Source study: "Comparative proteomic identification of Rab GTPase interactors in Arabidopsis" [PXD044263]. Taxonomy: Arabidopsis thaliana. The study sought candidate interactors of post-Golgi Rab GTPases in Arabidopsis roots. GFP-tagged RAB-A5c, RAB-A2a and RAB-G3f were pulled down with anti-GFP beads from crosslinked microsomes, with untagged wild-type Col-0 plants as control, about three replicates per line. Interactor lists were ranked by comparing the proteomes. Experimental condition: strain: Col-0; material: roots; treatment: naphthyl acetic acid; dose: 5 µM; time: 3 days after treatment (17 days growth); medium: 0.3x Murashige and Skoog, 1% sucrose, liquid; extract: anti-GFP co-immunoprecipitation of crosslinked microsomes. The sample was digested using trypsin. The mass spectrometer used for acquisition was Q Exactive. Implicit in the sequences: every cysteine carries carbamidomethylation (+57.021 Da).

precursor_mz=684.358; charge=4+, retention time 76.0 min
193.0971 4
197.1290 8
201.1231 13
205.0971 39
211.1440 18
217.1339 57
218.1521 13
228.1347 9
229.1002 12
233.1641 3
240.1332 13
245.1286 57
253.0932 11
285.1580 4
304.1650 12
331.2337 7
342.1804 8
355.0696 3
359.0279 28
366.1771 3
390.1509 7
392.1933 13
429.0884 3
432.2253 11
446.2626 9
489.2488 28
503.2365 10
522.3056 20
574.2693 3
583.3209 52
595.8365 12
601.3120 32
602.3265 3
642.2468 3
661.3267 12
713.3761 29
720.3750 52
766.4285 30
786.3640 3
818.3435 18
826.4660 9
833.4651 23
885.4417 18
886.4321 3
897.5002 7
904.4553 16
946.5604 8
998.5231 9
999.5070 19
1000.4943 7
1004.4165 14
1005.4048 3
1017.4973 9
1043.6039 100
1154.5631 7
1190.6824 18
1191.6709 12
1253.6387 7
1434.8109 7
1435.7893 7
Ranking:
1) FGVQIDDKNWPPFFPIIHHDIAK (confidence 99%)
PTMs: none
Theoretical neutral mass: 2733.4067 Da
Explained intensity: 73%
Backbone bonds with an ion: 15 of 22
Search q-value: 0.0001
Residues whose order the peaks leave open: F1-G2, I5-N9, P12-F13, A22-K23
Labelled peaks: 218.1521 [y2 +AK], 331.2337 [y3 +I], 446.2626 [y4 +D], 583.3209 [y5 +H], 720.3750 [y6 +H], 833.4651 [y7 +I], 946.5604 [y8 +I], 1043.6039 [y9 +P], 522.3056 [y9^2+], 1190.6824 [y10 +F], 595.8365 [y10^2+], 1434.8109 [y12 +PF], 766.4285 [y13^2+ +P], 205.0971 [b2 +FG], 304.1650 [b3 +V], 432.2253 [b4 +Q], 1017.4973 [b9], 201.1231 [y2-NH3], 885.4417 [b8-H2O], 886.4321 [b8-NH3], 999.5070 [b9-H2O], 211.1440 [internal PI], 217.1339 [internal PF-CO], 228.1347 [internal VQ], 245.1286 [internal PF], 253.0932 [internal HD], 285.1580 [internal GVQ], 342.1804 [internal PPF], 366.1771 [internal HDI], 390.1509 [internal HHD], 489.2488 [internal PPFF], 503.2365 [internal IHHD], 713.3761 [internal PIIHHD]